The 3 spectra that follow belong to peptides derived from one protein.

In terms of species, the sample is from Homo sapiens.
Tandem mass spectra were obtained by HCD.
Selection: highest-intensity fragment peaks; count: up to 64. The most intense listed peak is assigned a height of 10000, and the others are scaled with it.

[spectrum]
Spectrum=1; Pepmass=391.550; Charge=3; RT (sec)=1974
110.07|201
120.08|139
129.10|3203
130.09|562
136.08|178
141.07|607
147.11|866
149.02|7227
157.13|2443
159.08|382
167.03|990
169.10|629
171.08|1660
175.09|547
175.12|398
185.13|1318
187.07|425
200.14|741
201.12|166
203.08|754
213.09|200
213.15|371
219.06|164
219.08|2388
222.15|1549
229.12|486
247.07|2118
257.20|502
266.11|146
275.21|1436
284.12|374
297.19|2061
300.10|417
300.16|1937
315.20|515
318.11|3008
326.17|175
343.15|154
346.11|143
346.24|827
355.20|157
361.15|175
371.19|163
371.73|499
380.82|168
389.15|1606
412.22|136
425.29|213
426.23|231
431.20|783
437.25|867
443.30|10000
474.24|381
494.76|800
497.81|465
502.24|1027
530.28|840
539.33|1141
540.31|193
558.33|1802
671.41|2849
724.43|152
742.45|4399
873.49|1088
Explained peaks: [(443.30, "y4"), (742.45, "y7"), (129.10, "y1-H2O"), (318.11, "ADM internal"), (671.41, "y6"), (157.13, "a2"), (219.08, "DM-CO internal"), (247.07, "DM internal"), (297.19, "PAK internal"), (300.16, "b3"), (558.33, "y5"), (389.15, "ADMA internal"), (222.15, "y4^2"), (275.21, "y2"), (185.13, "b2"), (873.49, "y8"), (502.24, "b5"), (437.25, "y8^2"), (147.11, "y1"), (530.28, "y10^2"), (346.24, "y3"), (494.76, "y9^2"), (431.20, "b4"), (203.08, "MA internal"), (200.14, "AK internal"), (169.10, "PA internal"), (130.09, "y1-NH3"), (175.09, "MA-CO internal"), (257.20, "y2-H2O"), (371.73, "y7^2"), (229.12, "LD internal"), (187.07, "AD internal"), (159.08, "AD-CO internal"), (474.24, "a5"), (284.12, "DPA internal"), (425.29, "y4-H2O"), (213.09, "DP internal"), (540.31, "y5-H2O"), (326.17, "LDP internal"), (201.12, "LD-CO internal"), (724.43, "y7-H2O"), (412.22, "DPAK internal")]
Plausible peptides:
  IADMALDPAKK [firm, 99%]

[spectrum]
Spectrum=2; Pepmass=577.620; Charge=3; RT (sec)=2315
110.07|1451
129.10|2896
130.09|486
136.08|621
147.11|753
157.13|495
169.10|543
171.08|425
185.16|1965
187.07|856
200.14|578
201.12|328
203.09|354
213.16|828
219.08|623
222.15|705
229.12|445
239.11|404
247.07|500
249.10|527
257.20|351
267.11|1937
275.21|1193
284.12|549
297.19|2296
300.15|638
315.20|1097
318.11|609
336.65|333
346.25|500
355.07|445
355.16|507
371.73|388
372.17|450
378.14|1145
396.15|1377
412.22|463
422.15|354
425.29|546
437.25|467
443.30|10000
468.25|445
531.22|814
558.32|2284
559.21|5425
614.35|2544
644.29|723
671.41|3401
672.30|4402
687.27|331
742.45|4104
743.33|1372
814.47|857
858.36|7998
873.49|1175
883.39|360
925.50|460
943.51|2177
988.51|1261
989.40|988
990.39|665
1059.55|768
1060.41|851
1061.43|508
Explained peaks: [(443.30, "y4"), (858.36, "b7"), (559.21, "b4"), (672.30, "b5"), (742.45, "y7"), (671.41, "y6"), (129.10, "y1-H2O"), (297.19, "PAK internal"), (558.32, "y5"), (267.11, "b2"), (110.07, "H immonium"), (396.15, "b3"), (743.33, "b6"), (988.51, "y9"), (275.21, "y2"), (873.49, "y8"), (378.14, "b3-H2O"), (989.40, "b8"), (187.07, "AD internal"), (531.22, "a4"), (1059.55, "y10"), (147.11, "y1"), (222.15, "y4^2"), (300.15, "IAD internal"), (219.08, "DM-CO internal"), (136.08, "Y immonium"), (318.11, "ADM internal"), (200.14, "AK internal"), (284.12, "DPA internal"), (425.29, "y4-H2O"), (169.10, "PA internal"), (249.10, "b2-H2O"), (247.07, "DM internal"), (346.25, "y3"), (130.09, "y1-NH3"), (437.25, "y8^2"), (412.22, "DPAK internal"), (372.17, "b6^2"), (229.12, "LD internal"), (239.11, "a2"), (371.73, "y7^2"), (203.09, "MA internal"), (422.15, "EEY internal"), (257.20, "y2-H2O"), (336.65, "b5^2"), (201.12, "LD-CO internal")]
Plausible peptides:
  HEEYIADMALDPAKK [firm, 99%]

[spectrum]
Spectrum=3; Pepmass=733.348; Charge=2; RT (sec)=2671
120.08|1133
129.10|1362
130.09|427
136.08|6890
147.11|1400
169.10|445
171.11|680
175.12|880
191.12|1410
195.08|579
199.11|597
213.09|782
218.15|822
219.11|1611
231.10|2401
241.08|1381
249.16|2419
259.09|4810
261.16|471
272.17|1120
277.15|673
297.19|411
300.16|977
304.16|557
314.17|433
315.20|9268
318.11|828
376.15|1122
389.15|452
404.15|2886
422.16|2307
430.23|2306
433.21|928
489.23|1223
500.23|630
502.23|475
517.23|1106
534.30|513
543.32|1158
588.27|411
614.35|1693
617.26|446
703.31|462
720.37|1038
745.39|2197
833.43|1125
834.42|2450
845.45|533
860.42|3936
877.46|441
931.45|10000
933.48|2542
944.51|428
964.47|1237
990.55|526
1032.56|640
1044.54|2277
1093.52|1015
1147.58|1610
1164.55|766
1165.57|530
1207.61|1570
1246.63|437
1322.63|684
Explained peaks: [(931.45, "y9"), (315.20, "y3"), (136.08, "Y immonium"), (259.09, "b2"), (860.42, "y8"), (404.15, "b3-H2O"), (249.16, "YI-CO internal"), (231.10, "a2"), (422.16, "b3"), (430.23, "y4"), (1044.54, "y10"), (745.39, "y7"), (614.35, "y6"), (1207.61, "y11"), (147.11, "y1"), (241.08, "b2-H2O"), (129.10, "y1-H2O"), (543.32, "y5"), (517.23, "b4-H2O"), (300.16, "IAD internal"), (318.11, "ADM internal"), (218.15, "y2"), (213.09, "DP internal"), (277.15, "YI internal"), (389.15, "ADMA internal"), (169.10, "PA internal"), (130.09, "y1-NH3"), (297.19, "y3-H2O"), (588.27, "b5-H2O")]
Plausible peptides:
  EEYIADMALDPAK [firm, 99%]

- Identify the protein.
  WD repeat-containing protein 55 (WDR55, Q9H6Y2).

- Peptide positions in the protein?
  HEEYIADMALDPAKK (167-181), EEYIADMALDPAK (168-180), IADMALDPAKK (171-181).

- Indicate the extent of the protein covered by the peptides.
  The covered part amounts to 15 of 383 residues (4%).